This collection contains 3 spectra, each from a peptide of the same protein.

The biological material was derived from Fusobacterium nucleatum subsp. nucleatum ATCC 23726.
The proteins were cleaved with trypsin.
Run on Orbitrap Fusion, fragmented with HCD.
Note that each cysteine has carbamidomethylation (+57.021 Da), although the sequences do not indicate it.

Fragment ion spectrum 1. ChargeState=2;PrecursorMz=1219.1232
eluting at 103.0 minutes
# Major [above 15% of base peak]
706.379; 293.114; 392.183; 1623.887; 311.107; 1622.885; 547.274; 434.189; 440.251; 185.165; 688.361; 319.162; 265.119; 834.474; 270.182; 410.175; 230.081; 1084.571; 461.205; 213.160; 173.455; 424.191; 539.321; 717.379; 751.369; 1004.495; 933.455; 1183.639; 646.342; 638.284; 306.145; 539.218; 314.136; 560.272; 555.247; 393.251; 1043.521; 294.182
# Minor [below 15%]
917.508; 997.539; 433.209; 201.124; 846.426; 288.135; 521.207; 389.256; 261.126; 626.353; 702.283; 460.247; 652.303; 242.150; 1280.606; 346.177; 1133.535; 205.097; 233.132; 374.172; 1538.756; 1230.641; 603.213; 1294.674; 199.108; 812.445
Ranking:
#1 YEVYM(+15.99)LPTLQVSYKPTDFVK, probability 0.99
Peak identities: 265.12 = a(2); 293.11 = b(2); 314.14 = int. PTD; 374.17 = b(3)-H2O; 392.18 = b(3); 393.25 = y(3); 410.18 = int. VYM(+15.99); 424.19 = int. YM(+15.99)L; 440.25 = int. PTLQ; 461.21 = int. PTDF; 539.22 = int. EVYM(+15.99); 539.32 = int. PTLQV; 555.25 = b(4); 560.27 = int. PTDFV; 626.35 = int. PTLQVS; 638.28 = b(5)-CH4SO; 702.28 = b(5); 706.38 = y(6); 751.37 = b(6)-CH4SO; 834.47 = y(7); 997.54 = y(8); 1084.57 = y(9); 1183.64 = y(10); 1294.67 = y(11)-NH3; 1622.89 = y(14); 1623.89 = y(14) 13C

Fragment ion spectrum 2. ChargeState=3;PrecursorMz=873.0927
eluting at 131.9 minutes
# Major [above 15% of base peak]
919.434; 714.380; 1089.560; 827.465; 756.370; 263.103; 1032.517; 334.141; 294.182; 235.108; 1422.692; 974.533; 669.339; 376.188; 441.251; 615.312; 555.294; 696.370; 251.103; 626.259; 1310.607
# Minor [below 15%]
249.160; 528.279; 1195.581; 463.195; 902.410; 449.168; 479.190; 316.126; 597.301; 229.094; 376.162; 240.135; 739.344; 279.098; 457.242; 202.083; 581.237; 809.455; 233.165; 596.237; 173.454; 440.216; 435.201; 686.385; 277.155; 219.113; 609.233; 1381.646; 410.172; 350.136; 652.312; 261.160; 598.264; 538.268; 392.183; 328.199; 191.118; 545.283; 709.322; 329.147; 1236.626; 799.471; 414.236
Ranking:
#1 KQAEASVLFDFADYIYSNNFFK, probability 0.99
Peak identities: 191.12 = int. FA-CO; 202.08 = int. SN; 219.11 = int. FA; 229.09 = int. NN; 233.17 = int. LF-CO; 235.11 = int. FD-CO; 240.14 = b(2)-NH3; 251.10 = int. YS; 261.16 = int. LF; 263.10 = int. FD; 277.16 = y(2)-NH3; 279.10 = int. DY; 294.18 = y(2); 316.13 = int. SNN; 328.20 = b(3); 329.15 = int. QAE; 334.14 = int. DFA; 350.14 = int. ADY; 376.16 = int. NNF; 376.19 = int. LFD; 392.18 = int. DYI; 410.17 = int. FDF; 414.24 = b(8)^2+; 440.22 = b(4)-NH3; 441.25 = y(3); 449.17 = int. DFAD; 457.24 = b(4); 463.20 = int. SNNF; 479.19 = int. YSNN; 528.28 = b(5); 538.27 = y(4)-NH3; 545.28 = b(10)^2+; 555.29 = y(4); 597.30 = b(6)-H2O; 615.31 = b(6); 652.31 = y(5)-NH3; 669.34 = y(5); 686.39 = a(7); 696.37 = b(7)-H2O; 714.38 = b(7); 739.34 = y(6)-NH3; 756.37 = y(6); 799.47 = a(8); 809.46 = b(8)-H2O; 827.47 = b(8); 902.41 = y(7)-NH3; 919.43 = y(7); 974.53 = b(9); 1032.52 = y(8); 1089.56 = b(10); 1195.58 = y(9); 1236.63 = b(11); 1310.61 = y(10); 1381.65 = y(11); 1422.69 = b(13)

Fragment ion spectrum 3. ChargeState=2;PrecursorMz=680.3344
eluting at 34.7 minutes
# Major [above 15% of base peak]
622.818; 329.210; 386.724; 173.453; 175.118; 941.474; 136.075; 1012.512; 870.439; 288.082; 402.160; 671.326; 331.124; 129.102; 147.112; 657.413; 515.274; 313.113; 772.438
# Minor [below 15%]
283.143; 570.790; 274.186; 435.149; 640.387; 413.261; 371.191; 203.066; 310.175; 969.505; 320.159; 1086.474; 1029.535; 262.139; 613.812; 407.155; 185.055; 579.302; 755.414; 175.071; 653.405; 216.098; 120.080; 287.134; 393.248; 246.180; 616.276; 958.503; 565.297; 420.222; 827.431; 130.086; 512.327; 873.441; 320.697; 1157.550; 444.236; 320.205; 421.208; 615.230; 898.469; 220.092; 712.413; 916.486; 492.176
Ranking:
#1 DSQAADDQVRVR, probability 0.99
Peak identities: 175.07 = a(2); 175.12 = y(1); 185.06 = b(2)-H2O; 203.07 = b(2); 216.10 = int. SQ; 274.19 = y(2); 287.13 = int. SQA; 313.11 = b(3)-H2O; 331.12 = b(3); 386.72 = y(6)^2+; 402.16 = b(4); 413.26 = y(3)-NH3; 444.24 = y(7)^2+; 512.33 = y(4)-NH3; 515.27 = y(9)^2+; 570.79 = y(10)-NH3^2+; 579.30 = y(10)^2+; 613.81 = y(11)-H2O^2+; 622.82 = y(11)^2+; 640.39 = y(5)-NH3; 657.41 = y(5); 671.33 = precursor-H2O^2+; 755.41 = y(6)-NH3; 772.44 = y(6); 870.44 = y(7)-NH3; 941.47 = y(8)-NH3; 958.50 = y(8); 1012.51 = y(9)-NH3; 1029.54 = y(9); 1086.47 = b(10)

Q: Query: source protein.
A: Major outer membrane protein (HMPREF0397_1003, D5RCR8).

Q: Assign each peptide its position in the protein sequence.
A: DSQAADDQVRVR (123-134), KQAEASVLFDFADYIYSNNFFK (165-186), YEVYMLPTLQVSYKPTDFVK (312-331).

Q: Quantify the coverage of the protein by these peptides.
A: A total of 54 of 368 residues (15%).